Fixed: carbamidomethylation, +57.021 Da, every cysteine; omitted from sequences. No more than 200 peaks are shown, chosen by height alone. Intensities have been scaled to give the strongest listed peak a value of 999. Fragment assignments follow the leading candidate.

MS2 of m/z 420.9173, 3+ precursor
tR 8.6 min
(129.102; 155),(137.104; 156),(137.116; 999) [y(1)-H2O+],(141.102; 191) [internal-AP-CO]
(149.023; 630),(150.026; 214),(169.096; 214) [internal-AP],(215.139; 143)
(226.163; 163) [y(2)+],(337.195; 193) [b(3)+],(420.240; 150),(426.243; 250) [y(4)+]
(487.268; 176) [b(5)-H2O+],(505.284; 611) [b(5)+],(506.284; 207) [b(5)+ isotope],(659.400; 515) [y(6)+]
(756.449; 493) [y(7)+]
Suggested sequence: K(+8)EAPAPPK(+8)AEAK(+8)
Certainty: very likely
Not ruled out: n/a
Monoisotopic mass: 1259.7300 Da
Precursor mass error: +0.1 ppm
Explained intensity: 73%
Backbone bonds with an ion: 5 of 11
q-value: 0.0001
Source protein: Large ribosomal subunit protein uL23 (RPL23A, P62750)
Protein positions: 7-18
Organism: Homo sapiens

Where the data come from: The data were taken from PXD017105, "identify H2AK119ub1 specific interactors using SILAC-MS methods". The material is from Homo sapiens. Sample details: strain: HEK293T; material: nuclear extract pull-down; extract: mononucleosome pull-down, in-gel digest; bait: H2AK119ub1 mononucleosome and unmodified H2A mononucleosome mixed. The enzyme used for digestion was trypsin. These are HCD spectra acquired on Q Exactive.